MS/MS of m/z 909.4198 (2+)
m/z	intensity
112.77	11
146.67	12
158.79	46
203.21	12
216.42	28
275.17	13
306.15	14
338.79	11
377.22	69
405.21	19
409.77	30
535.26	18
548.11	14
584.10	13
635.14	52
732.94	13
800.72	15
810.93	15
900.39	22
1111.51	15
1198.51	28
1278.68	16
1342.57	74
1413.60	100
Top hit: FTGVASGSTGSTGSC[Carbamidomethyl]SVGAK (confidence 0.90)
Elemental formula: C73H120N22O30S; Mass error: -0.6 ppm; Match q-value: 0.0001; Species: Homo sapiens; Residues whose order the peaks leave open: F1-G3, S6-G7, T9-V17, G18-K20
Identified fragments: y3+ 275.17, y12+ 1111.51, y13+ 1198.51, y15+ 1342.57, y16+ 1413.60, b3+ 306.15, b4+ 405.21, precursor-H2O++ 900.39

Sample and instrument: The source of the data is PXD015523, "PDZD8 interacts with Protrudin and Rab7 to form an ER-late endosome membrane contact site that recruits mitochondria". The material is from Homo sapiens. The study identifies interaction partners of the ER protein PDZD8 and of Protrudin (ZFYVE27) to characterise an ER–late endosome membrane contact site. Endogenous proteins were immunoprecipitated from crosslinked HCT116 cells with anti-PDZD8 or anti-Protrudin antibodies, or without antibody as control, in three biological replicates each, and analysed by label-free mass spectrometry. Sample conditions: strain: HCT116; material: cells; treatment: DSP crosslinking; extract: immunoprecipitation, on-bead tryptic digest. Digestion: trypsin. Instrument = Q Exactive Plus. The peak lists were processed by MaxQuant, which moves fragments of known charge to their 1+ m/z.